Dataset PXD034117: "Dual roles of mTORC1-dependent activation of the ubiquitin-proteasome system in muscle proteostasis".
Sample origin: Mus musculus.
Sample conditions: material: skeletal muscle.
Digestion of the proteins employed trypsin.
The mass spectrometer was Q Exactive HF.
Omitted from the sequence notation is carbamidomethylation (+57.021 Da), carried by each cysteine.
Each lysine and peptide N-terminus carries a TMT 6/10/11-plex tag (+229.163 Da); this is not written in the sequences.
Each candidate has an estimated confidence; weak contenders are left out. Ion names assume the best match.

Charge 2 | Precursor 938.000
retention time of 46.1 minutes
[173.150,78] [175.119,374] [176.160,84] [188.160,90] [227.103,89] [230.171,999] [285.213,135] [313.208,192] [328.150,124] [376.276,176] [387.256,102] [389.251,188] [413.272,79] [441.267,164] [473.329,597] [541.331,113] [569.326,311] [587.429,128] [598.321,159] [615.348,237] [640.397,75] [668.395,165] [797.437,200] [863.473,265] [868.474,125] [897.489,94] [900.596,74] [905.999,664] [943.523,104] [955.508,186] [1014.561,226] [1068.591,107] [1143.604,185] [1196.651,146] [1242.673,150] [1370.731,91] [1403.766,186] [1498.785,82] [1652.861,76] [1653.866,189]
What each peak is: 175.12 y1 | 389.25 y3 | 615.35 y5 | 943.52 y8 | 1014.56 y9 | 1143.60 y10 | 1242.67 y11 | 1370.73 y12 | 1498.79 y13 | 598.32 y5-NH3 | 441.27 b2-CH4SO | 569.33 b3-CH4SO | 668.40 b4-CH4SO | 797.44 b5-CH4SO | 868.47 b6-CH4SO | 955.51 b7-CH4SO | 1068.59 b8-CH4SO | 1196.65 b9-CH4SO | 906.00 p-CH4SO(2+) | 328.15 int. PET | 230.17 cleaved tag
Top hit: M[+15.9949]QQVEASLQPETLR - very strong, 99%
Calculated mass: 1873.9771 Da | Intensity explained: 64% | Bonds covered: 9 of 13 | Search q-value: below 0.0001 | Stretches of unproven order: S7-Q9, P10-E11, T12-L13